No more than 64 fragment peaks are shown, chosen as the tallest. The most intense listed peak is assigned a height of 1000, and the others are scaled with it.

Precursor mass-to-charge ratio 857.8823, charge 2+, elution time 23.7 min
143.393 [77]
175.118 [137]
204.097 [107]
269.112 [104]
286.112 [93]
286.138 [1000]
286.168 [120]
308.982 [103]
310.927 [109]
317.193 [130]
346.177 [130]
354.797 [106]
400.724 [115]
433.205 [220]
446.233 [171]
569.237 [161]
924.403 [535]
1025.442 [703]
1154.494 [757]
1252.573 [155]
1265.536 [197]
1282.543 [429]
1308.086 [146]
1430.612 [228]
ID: (+42.01)-DKFQETSDEFEAAR - 99%
Modified residues: acetylation on the N-terminus
Formula: C73H107N19O29
Calculated monoisotopic mass: 1713.7482 Da
Error: +1.1 ppm
Explained intensity: 75%
Source protein: Structural maintenance of chromosomes protein 1A (SMC1A, Q14683)
Position in protein: 1036-1049
Species: Homo sapiens
Observed mass: 1713.750 Da
Annotated peaks: 175.118 is y1; 269.112 is b2-NH3; 286.138 is b2; 317.193 is y3; 433.205 is b3; 446.233 is y4; 569.237 is y10-NH3++; 924.403 is y8; 1025.442 is y9; 1154.494 is y10; 1265.536 is y11-NH3; 1282.543 is y11

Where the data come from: The specimen is from Homo sapiens. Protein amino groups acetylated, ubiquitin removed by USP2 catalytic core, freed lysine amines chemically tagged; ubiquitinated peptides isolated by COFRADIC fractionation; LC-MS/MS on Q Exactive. Sample conditions: run type: fraction series; strain: Jurkat; material: cell lysate; extract: ubiquitinated peptides (COFRADIC enrichment); method: Q Exactive. Digestion enzyme: trypsin. The fragmentation method was HCD.